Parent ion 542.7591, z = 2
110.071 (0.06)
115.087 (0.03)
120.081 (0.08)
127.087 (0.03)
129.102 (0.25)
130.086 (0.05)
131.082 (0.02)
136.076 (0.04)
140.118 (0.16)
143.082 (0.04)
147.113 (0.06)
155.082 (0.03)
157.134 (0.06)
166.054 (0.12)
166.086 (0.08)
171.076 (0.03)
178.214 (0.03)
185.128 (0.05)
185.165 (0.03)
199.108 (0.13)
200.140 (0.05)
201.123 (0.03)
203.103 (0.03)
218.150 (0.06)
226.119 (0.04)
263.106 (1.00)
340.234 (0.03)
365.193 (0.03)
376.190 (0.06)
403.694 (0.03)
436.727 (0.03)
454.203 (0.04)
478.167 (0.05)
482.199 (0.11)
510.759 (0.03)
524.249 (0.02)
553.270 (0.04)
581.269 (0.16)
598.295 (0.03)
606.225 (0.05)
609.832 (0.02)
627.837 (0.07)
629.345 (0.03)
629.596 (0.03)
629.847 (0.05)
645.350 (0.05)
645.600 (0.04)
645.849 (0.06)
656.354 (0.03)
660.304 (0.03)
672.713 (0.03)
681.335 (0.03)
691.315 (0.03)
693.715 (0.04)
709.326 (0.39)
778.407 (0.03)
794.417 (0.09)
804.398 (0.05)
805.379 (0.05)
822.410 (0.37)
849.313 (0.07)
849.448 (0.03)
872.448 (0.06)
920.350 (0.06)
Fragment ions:
166.054	y1
263.106	y2
376.190	y3
482.199	b4
581.269	b5
709.326	b6
822.410	b7
199.108	y2-CH4SO
691.315	b6-H2O
804.398	b7-H2O
805.379	b7-NH3
454.203	a4
553.270	a5
681.335	a6
794.417	a7
510.759	p-CH4SO++
365.193	internal QHV
110.071	immonium H
Best candidate: TDQHVQLPM(+15.99)
Match confidence: 0.99
PTMs: oxidation on M9
Calculated mass: 1083.5019 Da
Precursor mass error: +1.6 ppm
Explained intensity: 55%
Backbone bonds with an ion: 5 of 8
Protein: 3-ketoacyl-CoA thiolase, mitochondrial (ACAA2, P42765)
Species: Homo sapiens
Precursor neutral mass: 1083.504 Da

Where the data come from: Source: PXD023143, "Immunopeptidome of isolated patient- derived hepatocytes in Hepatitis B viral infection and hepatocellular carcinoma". In terms of species, the sample is from Homo sapiens. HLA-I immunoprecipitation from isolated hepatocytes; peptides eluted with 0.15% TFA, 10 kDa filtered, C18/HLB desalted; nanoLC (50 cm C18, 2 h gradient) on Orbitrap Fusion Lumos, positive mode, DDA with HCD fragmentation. Recorded for this sample: extract: HLA-I bound peptides (immunoprecipitation). The peptides were analyzed without enzymatic digestion. The fragmentation method was HCD, and the measurements were made on Orbitrap Fusion Lumos.